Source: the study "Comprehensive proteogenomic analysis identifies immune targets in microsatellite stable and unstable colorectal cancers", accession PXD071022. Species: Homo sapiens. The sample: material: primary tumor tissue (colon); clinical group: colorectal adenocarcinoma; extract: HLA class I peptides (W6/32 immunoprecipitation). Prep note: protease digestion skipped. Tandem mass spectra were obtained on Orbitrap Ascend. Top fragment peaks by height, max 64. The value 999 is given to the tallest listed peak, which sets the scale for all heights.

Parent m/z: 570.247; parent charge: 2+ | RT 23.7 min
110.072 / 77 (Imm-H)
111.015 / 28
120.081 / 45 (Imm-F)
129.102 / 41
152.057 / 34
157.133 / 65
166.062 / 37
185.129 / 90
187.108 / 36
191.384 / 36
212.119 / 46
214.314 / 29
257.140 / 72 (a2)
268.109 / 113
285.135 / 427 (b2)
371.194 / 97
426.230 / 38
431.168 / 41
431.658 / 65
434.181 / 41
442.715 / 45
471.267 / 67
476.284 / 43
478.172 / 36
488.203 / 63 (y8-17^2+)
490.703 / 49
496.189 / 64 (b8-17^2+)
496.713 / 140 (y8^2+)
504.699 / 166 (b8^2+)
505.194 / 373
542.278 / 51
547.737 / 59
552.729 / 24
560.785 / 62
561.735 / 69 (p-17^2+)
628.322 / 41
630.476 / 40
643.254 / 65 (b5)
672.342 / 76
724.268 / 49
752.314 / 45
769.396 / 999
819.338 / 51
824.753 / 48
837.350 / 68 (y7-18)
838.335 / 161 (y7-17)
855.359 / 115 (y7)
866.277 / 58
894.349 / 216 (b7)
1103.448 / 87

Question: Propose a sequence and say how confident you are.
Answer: FHQDDHNNL
Confidence: 0.99

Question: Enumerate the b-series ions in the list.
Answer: b2, b5, b7 and b8.